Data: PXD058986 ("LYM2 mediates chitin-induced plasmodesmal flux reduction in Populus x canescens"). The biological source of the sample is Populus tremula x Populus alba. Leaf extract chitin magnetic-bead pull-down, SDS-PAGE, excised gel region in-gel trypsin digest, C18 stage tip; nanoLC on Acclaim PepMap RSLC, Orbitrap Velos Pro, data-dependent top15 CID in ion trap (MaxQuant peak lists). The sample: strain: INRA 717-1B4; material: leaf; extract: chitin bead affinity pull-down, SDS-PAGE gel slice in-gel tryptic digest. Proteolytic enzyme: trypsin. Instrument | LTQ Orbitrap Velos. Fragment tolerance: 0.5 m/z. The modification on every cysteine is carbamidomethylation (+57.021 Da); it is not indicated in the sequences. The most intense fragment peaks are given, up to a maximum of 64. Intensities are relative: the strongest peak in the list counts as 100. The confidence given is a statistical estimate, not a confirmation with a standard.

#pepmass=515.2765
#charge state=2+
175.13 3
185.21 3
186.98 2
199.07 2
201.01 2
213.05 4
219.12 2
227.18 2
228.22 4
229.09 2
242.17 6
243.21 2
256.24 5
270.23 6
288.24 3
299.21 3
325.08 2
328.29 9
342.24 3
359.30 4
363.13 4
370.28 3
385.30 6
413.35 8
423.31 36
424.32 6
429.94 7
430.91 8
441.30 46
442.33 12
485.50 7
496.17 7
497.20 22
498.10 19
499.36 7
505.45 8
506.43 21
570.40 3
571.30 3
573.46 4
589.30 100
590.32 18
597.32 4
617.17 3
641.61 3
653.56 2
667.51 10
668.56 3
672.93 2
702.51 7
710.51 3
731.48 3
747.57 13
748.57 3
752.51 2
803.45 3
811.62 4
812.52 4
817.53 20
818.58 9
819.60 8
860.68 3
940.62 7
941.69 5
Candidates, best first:
- LITLPEGSEA (very strong)
PTMs: none | Elemental formula: C45H76N10O17 | Calculated monoisotopic mass: 1028.5390 Da | Share of listed intensity explained: 55% | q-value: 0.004
Interpreted peaks: y2 219.12 | y4 363.13 | y6 589.30 | y8 803.45 | b2 227.18 | b3 328.29 | b4 441.30 | b6 667.51 | b8 811.62 | b9 940.62 | y3-H2O 288.24 | b4-H2O 423.31 | a4 413.35 | precursor-H2O 2+ 506.43 | b4-H2O isotope 424.32 | b4 isotope 442.33 | y6 isotope 590.32 | b6 isotope 668.56 | b9 isotope 941.69